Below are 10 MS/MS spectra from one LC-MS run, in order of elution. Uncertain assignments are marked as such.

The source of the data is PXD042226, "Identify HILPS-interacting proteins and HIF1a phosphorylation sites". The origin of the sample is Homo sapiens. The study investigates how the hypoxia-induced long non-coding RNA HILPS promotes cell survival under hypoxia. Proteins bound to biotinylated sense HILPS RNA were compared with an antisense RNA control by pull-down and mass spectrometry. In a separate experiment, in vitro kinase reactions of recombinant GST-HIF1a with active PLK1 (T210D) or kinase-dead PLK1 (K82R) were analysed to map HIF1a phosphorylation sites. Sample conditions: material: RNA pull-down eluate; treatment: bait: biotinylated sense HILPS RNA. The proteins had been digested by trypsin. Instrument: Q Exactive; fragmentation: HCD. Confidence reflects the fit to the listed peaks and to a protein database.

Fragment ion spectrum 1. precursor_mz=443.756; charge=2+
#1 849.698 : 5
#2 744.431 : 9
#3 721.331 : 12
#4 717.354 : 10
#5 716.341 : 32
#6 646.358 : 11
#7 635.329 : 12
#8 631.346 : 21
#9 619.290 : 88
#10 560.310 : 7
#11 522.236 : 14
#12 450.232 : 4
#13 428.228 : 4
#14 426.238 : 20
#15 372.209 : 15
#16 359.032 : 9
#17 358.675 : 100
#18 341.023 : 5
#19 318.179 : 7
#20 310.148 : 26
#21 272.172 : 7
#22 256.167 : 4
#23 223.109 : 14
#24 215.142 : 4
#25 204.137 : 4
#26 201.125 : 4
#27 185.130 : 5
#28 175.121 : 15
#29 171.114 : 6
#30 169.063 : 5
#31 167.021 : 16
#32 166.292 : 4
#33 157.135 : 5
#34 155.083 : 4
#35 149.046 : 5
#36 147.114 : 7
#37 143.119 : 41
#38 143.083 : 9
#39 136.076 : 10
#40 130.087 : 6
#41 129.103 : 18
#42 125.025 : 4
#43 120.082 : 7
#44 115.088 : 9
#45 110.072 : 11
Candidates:
1) AAIAQ(+0.98)LNGK | 0.75
2) AAIAQLN(+0.98)GK | 0.15
Same sequence; the site is what is uncertain.
Peak labels (top candidate):
631.346  y6+
129.103  y1-H2O+
744.431  y7+
115.088  a2+
143.083  b2+
318.179  y3+
147.114  y1+
560.310  y5+
130.087  y1-NH3+
256.167  b3+
204.137  y2+

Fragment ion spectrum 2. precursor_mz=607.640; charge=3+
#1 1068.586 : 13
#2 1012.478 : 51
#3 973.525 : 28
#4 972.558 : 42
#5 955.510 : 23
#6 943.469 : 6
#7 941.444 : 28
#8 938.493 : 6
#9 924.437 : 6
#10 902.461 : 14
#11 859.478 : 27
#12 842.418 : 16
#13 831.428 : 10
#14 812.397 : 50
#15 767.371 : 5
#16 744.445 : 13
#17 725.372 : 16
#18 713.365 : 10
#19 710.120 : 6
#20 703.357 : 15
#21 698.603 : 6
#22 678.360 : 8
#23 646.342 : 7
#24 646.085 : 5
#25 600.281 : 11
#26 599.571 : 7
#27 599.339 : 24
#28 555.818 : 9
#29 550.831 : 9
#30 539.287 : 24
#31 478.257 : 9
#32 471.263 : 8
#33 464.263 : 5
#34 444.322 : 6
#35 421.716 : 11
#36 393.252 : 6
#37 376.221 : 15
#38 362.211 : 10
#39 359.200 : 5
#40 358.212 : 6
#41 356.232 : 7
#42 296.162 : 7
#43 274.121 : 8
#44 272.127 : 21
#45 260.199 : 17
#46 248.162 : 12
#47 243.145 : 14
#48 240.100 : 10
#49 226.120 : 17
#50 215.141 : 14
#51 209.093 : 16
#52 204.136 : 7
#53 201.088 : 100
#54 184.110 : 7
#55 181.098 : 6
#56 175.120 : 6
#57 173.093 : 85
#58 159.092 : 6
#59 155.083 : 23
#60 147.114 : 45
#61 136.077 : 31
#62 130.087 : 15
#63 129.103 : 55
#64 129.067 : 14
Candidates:
1) QEMM(+15.99)SKLLAMENIHK picked at isotope +2 | 0.35
2) QEM(+15.99)MSKLLAMENIHK picked at isotope +2 | 0.30
Same sequence; the site is what is uncertain.
Peak labels (top candidate):
129.103  y1-H2O+
147.114  y1+
955.510  y8+
842.418  y7+
130.087  y1-NH3+
1068.586  y9+
421.716  y7++
240.100  b2-H2O+
478.257  y8++

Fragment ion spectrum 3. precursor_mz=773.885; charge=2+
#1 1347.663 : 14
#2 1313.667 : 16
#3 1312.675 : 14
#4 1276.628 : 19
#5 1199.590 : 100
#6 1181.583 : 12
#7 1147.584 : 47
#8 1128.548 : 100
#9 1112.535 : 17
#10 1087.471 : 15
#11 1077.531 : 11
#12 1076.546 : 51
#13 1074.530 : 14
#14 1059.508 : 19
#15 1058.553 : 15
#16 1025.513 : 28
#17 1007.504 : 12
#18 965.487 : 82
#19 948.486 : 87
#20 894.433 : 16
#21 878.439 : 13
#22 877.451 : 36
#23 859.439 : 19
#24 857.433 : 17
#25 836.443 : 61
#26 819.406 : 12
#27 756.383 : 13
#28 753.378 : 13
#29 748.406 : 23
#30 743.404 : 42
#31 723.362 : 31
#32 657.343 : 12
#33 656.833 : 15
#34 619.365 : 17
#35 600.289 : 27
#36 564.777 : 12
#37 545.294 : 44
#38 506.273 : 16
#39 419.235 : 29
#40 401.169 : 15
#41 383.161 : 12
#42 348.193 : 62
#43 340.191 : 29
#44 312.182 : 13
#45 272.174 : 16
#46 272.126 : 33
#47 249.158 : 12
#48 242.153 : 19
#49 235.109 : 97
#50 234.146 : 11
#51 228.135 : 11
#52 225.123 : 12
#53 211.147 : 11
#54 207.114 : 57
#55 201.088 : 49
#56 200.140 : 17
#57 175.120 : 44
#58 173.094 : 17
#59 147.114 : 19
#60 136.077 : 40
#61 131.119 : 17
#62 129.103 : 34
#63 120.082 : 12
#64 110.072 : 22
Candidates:
1) AYIAYELNSVQ(-17.03)HR | 0.40
2) AYIAYELN(-17.03)SVQHR | 0.35
Same sequence; the site is what is uncertain.
Peak labels (top candidate):
1128.548  y9+
1199.590  y10+
235.109  b2+
965.487  y8+
348.193  b3+
836.443  y7+
207.114  a2+
175.120  y1+
136.077  imm(Y)
723.362  y6+
419.235  b4+
1025.513  b9+
600.289  y10++
110.072  imm(H)
200.140  int LN-CO
656.833  y11++
1312.675  y11+
312.182  y2+
1007.504  b9-H2O+
1181.583  y10-H2O+
819.406  y7-NH3+
564.777  y9++
228.135  int LN

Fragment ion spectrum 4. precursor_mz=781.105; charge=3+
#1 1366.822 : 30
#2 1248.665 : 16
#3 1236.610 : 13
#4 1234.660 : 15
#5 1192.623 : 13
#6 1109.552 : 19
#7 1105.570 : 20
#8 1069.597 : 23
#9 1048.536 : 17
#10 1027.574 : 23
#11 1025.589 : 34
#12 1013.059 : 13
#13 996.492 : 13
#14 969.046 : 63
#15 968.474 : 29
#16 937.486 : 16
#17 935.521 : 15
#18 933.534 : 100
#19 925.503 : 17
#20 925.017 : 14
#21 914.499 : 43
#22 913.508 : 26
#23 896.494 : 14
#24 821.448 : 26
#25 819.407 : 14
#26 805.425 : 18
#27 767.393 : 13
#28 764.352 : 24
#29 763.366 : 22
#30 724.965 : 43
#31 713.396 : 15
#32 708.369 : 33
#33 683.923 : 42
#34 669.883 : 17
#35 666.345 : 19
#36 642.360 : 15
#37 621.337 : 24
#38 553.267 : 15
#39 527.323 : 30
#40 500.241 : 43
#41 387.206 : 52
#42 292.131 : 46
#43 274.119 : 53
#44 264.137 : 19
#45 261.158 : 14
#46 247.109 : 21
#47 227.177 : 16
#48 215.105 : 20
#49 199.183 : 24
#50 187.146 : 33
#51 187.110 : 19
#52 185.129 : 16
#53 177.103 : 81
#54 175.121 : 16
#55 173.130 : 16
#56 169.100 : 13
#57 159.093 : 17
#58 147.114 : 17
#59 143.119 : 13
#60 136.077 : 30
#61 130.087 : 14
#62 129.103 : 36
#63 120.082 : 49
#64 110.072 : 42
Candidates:
1) (+57.02)-FSIAPSSLDPSNRKPLTVLNK | 0.35
Peak labels:
933.534  y17++
177.103  a1+
969.046  y18++
274.119  b2-H2O+
387.206  b3-H2O+
120.082  imm(F)
292.131  b2+
500.241  int PSSLD
683.923  y12++
129.103  y1-H2O+
1025.589  y19++
1366.822  y12+
264.137  a2+
147.114  y1+
925.017  y17-NH3++
261.158  y2+
130.087  y1-NH3+

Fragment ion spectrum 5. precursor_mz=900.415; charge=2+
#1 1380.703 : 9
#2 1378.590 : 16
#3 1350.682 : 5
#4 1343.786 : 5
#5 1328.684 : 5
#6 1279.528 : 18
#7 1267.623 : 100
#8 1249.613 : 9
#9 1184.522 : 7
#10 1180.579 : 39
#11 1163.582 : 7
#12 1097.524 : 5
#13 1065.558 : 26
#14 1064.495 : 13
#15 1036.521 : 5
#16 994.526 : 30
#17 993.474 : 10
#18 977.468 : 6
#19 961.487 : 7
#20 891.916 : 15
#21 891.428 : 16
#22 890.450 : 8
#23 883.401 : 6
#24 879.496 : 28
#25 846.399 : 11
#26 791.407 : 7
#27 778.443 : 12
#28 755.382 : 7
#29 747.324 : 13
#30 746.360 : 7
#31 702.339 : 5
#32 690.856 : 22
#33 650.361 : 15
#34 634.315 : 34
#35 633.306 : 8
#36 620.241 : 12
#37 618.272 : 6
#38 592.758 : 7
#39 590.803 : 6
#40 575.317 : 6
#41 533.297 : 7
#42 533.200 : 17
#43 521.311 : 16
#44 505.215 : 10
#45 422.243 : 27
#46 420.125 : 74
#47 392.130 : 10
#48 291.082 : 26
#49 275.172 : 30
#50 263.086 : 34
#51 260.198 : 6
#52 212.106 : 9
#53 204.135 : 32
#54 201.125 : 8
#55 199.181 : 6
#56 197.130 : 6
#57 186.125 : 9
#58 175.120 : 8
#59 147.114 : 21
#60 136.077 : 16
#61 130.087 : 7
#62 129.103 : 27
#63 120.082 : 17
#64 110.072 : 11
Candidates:
1) C(+39.99)FEISDADTKEVFAGK | 0.75
Peak labels:
1267.623  y12+
420.125  b3+
1180.579  y11+
634.315  y12++
263.086  a2+
204.135  y2+
994.526  y9+
275.172  y3+
879.496  y8+
422.243  y4+
129.103  y1-H2O+
291.082  b2+
1065.558  y10+
690.856  y13++
147.114  y1+
1279.528  b11+
120.082  imm(F)
1378.590  b12+
521.311  y5+
891.916  prec-NH3++
650.361  y6+
620.241  b5+
778.443  y7+
392.130  a3+
186.125  y2-H2O+
1249.613  y12-H2O+
1380.703  y13+
201.125  int IS
130.087  y1-NH3+
755.382  y14++
590.803  y11++

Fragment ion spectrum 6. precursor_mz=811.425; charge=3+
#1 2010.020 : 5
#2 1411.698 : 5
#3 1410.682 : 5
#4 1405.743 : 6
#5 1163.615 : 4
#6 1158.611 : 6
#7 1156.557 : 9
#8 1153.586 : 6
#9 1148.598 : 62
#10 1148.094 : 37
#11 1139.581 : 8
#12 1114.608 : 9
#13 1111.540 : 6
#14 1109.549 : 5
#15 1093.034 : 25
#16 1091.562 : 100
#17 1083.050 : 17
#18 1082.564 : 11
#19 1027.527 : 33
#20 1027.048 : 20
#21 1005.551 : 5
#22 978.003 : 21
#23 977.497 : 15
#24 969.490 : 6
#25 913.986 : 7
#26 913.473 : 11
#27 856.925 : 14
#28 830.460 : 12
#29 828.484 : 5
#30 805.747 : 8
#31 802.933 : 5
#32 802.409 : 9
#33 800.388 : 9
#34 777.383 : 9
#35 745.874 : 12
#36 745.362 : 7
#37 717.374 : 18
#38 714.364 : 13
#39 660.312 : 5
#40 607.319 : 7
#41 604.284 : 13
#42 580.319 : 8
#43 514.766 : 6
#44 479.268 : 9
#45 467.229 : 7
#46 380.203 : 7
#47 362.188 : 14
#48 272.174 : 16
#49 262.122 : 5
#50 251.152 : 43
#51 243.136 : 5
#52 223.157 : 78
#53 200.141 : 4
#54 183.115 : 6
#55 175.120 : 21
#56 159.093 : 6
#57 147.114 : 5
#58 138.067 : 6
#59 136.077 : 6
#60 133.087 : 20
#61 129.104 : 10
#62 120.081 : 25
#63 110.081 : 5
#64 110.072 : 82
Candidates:
1) HIEVQILGDQYGNILHLYER with a sodium ion in place of a proton (+21.982 Da); the site is not settled | 0.90
Peak labels:
1091.562  y18++
110.072  imm(H)
223.157  a2+
1148.598  y19++ 13C
251.152  b2+
1148.094  y19++
1027.527  b9+
978.003  y16++ 13C
175.120  y1+
1027.048  y17++
717.374  y5+
1083.050  y18-NH3++
977.497  y16++
362.188  b3-H2O+
856.925  y14++
830.460  y6+
1082.564  y18-H2O++
913.473  y15++
479.268  b4+
1114.608  y9+
800.388  y13++
805.747  prec-NH3+++
1139.581  y19-NH3++
580.319  y4+
745.362  b13++
380.203  b3+
607.319  b5+
467.229  y3+
136.077  imm(Y)
1405.743  y11+
243.136  int IE

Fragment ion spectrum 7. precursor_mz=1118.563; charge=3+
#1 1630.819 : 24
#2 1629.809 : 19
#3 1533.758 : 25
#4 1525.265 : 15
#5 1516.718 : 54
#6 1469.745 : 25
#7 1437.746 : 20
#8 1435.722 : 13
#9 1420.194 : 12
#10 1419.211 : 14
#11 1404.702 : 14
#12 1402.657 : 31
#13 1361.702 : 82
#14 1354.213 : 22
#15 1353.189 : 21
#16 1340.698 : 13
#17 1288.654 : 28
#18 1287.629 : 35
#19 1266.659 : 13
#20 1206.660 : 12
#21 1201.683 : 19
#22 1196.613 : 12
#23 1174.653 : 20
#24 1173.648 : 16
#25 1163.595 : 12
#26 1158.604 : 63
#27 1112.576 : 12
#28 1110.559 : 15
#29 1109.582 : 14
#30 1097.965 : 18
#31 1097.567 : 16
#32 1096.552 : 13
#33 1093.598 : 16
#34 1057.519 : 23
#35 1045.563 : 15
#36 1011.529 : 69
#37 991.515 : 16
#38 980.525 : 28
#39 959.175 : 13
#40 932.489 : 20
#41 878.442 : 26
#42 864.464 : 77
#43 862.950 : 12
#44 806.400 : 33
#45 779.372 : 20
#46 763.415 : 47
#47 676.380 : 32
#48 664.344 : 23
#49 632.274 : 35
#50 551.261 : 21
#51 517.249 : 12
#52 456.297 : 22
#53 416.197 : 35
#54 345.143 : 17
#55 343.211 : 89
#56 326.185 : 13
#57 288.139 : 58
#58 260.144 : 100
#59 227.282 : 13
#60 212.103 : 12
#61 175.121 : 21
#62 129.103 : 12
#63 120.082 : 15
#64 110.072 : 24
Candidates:
1) (+43.01)-MLQTDPTARPTINELLNDEFFTSGYIPAR | 0.85
Share of listed intensity explained: 66%; Bonds covered: 18 of 28; Stretches of unproven order: M1-L2, P6-R9, P10-E14, G24-Y25, P27-A28
Peak labels:
260.144  a2+
343.211  y3+
1361.702  y24++
864.464  y8+
1011.529  y9+
1158.604  y10+
288.139  b2+
1516.718  y13+
763.415  y7+
632.274  b5+
416.197  b3+
1287.629  y11+
806.400  b14++
676.380  y6+
1402.657  y12+
1469.745  y26++
1533.758  y27++
1630.819  y14+ 13C
1057.519  b9+
456.297  y4+
1353.189  y24-NH3++
175.121  y1+
1629.809  y14+
345.143  int QTD
120.082  imm(F)
1525.265  y27-NH3++
1419.211  y25++
326.185  y3-NH3+
517.249  b4+
862.950  b15++

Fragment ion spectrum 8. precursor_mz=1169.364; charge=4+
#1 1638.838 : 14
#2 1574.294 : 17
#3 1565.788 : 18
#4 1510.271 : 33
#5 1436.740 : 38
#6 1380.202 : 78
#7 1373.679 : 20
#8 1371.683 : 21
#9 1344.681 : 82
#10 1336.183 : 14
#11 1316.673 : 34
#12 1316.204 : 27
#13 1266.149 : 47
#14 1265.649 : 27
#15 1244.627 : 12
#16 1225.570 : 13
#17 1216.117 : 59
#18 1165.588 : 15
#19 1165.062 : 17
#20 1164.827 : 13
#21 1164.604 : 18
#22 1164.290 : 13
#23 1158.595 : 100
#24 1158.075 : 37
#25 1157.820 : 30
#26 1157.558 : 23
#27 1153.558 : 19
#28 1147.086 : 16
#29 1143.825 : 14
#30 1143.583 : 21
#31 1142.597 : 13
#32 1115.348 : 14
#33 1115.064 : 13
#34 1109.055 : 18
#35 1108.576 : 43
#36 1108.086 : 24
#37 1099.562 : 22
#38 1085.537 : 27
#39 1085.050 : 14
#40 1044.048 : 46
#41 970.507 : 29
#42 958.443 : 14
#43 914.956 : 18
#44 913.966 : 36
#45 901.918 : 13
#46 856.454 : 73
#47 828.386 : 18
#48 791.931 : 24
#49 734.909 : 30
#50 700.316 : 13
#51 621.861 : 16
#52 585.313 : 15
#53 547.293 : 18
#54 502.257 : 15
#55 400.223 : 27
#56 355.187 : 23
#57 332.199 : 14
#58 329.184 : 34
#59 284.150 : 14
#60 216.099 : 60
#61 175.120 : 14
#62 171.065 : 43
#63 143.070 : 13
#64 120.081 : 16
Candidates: no confident match

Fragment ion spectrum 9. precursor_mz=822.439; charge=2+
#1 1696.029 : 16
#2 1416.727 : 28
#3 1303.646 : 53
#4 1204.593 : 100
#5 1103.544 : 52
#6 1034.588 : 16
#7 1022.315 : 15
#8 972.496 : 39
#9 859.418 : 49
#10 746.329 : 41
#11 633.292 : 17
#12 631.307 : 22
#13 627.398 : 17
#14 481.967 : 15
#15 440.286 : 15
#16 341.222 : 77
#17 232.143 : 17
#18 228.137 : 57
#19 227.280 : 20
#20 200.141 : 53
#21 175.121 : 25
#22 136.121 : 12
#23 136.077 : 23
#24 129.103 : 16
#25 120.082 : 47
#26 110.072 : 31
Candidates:
1) NLLVTM(+15.99)LID(-18.01)QLC(+57.02)GR | 0.35
Peak labels:
1204.593  y10+
341.222  b3+
228.137  b2+
200.141  a2+
1303.646  y11+
1103.544  y9+
175.121  y1+
232.143  y2+
440.286  b4+

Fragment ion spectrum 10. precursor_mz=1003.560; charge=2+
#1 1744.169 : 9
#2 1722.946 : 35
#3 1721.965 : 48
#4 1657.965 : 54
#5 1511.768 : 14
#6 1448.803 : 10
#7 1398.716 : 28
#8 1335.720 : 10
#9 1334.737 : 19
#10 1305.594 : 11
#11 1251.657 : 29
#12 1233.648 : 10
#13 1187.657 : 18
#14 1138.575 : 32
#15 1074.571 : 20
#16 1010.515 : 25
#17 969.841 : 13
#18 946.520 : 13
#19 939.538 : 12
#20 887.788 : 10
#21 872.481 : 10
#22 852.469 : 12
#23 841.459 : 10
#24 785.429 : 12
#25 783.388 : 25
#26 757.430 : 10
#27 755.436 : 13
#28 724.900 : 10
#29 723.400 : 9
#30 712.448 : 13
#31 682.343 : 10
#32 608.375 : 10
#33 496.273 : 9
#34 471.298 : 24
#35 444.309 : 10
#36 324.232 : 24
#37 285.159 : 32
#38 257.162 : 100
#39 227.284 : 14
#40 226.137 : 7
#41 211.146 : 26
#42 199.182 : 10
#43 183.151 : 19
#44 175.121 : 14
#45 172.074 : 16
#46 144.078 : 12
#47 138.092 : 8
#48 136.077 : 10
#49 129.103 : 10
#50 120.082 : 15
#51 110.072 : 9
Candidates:
1) (+57.02)-NIPLLFLQNITGFM(+15.99)VGR | 0.75
Peak labels:
257.162  a2+
1657.965  y15-CH4SO+
1721.965  y15+
1138.575  y10+
285.159  b2+
1251.657  y11+
1398.716  y12+
211.146  int IP
1010.515  y9+
783.388  y7+
324.232  int IPL
471.298  int PLLF
1074.571  y10-CH4SO+
183.151  int IP-CO
1334.737  y12-CH4SO+
1187.657  y11-CH4SO+
172.074  b1+
120.082  imm(F)
175.121  y1+
755.436  b6+
712.448  int PLLFLQ
946.520  y9-CH4SO+
144.078  a1+
852.469  y15-H2O++
682.343  y6+
608.375  b5+
1233.648  y11-H2O+